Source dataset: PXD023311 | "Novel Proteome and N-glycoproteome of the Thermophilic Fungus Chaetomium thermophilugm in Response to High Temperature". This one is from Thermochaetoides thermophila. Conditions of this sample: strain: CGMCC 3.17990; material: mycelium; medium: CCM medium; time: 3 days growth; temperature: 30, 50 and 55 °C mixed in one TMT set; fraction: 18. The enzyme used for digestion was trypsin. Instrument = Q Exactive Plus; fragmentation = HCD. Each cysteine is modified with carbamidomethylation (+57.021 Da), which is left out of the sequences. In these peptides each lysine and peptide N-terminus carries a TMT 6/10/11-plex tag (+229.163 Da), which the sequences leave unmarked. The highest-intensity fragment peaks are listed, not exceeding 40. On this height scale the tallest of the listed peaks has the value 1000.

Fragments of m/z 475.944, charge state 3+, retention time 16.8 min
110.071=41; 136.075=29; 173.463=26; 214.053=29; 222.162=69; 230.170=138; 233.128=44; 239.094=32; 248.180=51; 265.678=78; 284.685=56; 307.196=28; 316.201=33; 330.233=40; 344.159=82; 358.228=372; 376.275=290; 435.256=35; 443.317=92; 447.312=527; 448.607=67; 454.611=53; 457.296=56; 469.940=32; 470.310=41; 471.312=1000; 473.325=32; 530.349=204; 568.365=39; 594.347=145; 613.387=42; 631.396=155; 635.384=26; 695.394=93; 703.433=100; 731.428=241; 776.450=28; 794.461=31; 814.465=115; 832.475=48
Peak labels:
136.075 immonium Y
230.170 intact tag
330.233 a1
358.228 b1
376.275 y1
443.317 a2
447.312 y2
454.611 precursor-CH4SO 3+
469.940 precursor-H2O 3+
471.312 b2
530.349 y3-CH4SO
568.365 b3
594.347 y3
631.396 y4-CH4SO
695.394 y4
703.433 a4
731.428 b4
794.461 y5-CH4SO
814.465 b5-H2O
832.475 b5
Sequence: QIPYTM(+15.99)AK
Conf.: secure
Modifications: oxidation on M6
Molecular formula: C59[13C]8H110N12[15N]2O17S
Matched intensity: 81%
Bonds covered: 7 of 7
Taxon: Chaetomium thermophilum
Measured neutral mass: 1424.810 Da
Order not shown by the fragments: none